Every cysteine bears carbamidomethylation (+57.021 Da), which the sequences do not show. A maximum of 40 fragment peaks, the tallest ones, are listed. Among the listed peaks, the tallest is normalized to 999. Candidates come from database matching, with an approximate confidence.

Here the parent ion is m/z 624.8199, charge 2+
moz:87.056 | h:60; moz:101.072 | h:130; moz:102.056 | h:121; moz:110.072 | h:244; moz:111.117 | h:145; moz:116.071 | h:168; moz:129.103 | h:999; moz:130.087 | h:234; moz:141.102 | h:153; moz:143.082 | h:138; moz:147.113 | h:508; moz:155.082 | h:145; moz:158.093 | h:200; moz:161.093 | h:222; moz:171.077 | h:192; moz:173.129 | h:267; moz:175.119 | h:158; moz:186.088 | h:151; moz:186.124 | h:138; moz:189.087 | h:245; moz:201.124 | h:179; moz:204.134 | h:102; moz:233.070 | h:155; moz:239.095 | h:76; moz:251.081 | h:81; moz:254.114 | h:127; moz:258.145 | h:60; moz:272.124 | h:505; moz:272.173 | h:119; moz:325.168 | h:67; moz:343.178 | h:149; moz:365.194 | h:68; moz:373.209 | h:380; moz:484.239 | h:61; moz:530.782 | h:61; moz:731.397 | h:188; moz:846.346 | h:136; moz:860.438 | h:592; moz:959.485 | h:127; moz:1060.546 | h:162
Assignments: 147.113 (y1 +K), 373.209 (y3 +PE), 731.397 (y6 +TKE), 860.438 (y7 +E), 1060.546 (y9 +TV), 530.782 (y9++), 189.087 (b2 +ST), 129.103 (y1-H2O), 130.087 (y1-NH3), 258.145 (y2-H2O), 484.239 (y4-H2O), 171.077 (b2-H2O), 272.124 (b3-H2O), 365.194 (b7-H2O++), 161.093 (a2), 173.129 (int(TV-CO)), 201.124 (int(TV)), 102.056 (imm(E))
First choice: STTVETKEPEK
Conf.: confident, 99%
Other possibilities: none
Elemental formula: C52H89N13O22; Precursor mass error: +0.6 ppm; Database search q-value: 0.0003; Source protein: Rab GDP dissociation inhibitor beta (Gdi2, Q61598); Taxon: Mus musculus; Measured neutral mass: 1247.625 Da; Peptide ends: one end was not made by the enzyme; Order not shown by the fragments: S1-T2, T3-V4, T6-E8, P9-E10

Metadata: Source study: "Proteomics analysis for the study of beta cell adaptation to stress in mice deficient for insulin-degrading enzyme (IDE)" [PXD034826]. Organism: Mus musculus. Protease for the digest: trypsin. Data were collected on timsTOF. Multiply charged fragments may be listed at their singly charged m/z, since the data were charge-deconvoluted.